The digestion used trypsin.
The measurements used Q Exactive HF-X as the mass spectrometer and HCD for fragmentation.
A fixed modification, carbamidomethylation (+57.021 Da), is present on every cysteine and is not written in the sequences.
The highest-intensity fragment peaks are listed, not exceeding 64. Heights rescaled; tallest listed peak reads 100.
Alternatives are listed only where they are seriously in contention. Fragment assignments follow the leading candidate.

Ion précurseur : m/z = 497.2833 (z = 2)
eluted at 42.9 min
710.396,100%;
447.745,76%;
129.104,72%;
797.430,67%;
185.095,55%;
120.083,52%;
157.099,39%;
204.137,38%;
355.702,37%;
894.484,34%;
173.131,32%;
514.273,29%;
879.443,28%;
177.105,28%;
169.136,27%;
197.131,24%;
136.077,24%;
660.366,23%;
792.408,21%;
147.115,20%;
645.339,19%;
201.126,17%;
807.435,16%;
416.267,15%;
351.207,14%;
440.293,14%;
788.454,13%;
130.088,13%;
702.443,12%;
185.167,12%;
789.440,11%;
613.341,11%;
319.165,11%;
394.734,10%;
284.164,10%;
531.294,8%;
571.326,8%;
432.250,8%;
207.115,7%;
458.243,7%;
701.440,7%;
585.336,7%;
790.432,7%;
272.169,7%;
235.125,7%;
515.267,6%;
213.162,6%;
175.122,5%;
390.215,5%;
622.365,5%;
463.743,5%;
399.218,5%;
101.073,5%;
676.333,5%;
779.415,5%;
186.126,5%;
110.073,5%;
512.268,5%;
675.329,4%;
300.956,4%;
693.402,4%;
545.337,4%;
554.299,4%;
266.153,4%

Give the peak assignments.
ion	m/z
y1	147.12
y3	351.21
y4	514.27
y5	613.34
y6	710.40
y6^2	355.70
y7	797.43
y7^2	399.22
y8	894.48
y8^2	447.75
b2	197.13
b3	284.16
y1-H2O	129.10
y1-NH3	130.09
y7-H2O	779.42
y7-H2O^2	390.22
b3-H2O	266.15
a2	169.14
internal PS-CO	157.10
internal PS	185.10
F immonium	120.08
Y immonium	136.08

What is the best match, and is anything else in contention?
VPSPVYGFK (95%)
Probable co-eluting peptide: ISFNDGLAR (2+, m/z 496.77): y1 175.12, b2 201.13, y4 416.27, y5 531.29, y6 645.34, y7 792.41, y8 879.44